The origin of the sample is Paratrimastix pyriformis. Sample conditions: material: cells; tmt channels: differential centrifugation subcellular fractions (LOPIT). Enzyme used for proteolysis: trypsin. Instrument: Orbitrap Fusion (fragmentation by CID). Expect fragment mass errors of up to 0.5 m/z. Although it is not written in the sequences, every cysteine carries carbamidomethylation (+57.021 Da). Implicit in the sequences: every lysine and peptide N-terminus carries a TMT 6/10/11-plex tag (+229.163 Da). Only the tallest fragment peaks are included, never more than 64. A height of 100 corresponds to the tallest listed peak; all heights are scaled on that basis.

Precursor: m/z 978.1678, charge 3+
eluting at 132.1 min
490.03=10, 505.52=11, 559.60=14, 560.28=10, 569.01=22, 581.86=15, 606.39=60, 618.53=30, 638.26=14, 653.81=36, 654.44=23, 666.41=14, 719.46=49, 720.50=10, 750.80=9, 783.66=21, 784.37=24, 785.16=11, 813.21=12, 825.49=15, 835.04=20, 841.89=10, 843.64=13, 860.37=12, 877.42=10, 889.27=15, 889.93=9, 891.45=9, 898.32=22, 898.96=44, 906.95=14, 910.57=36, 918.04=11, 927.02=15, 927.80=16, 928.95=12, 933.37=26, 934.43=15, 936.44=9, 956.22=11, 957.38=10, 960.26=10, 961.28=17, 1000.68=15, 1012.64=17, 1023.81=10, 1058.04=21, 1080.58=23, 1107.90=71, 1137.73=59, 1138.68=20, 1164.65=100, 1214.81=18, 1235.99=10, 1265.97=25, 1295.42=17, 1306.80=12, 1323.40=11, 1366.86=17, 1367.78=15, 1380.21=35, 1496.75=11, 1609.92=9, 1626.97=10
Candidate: IGEHIQATGVAMETQGFDVITCGLR
How sure: high
Mods: only the fixed ones
Elemental formula: C123[13C]4H207N34[15N]O40S2
Mass error: +1.0 ppm
Intensity explained: 53%
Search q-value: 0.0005
Observed mass: 2931.482 Da
Cleavage: one end was not made by the enzyme
Peak labels:
mz,ion
490.03,b_7++
505.52,y_4+
569.01,b_9++
606.39,y_5+
618.53,b_10++
653.81,b_11++
666.41,b_4+
719.46,y_6+
720.50,y_6+ 13C
784.37,b_13++
825.49,b_14-H2O++
898.96,y_16++ or b_15++
927.02,b_16++
927.80,y_17++
933.37,y_8+
934.43,y_8+ 13C
1000.68,b_17++
1058.04,b_18++
1080.58,y_9+
1107.90,b_19++
1137.73,y_10+
1138.68,y_10+ 13C
1214.81,b_21++
1306.80,b_11+
1323.40,b_23++
1366.86,y_12+
1367.78,y_12+ 13C
1626.97,y_14+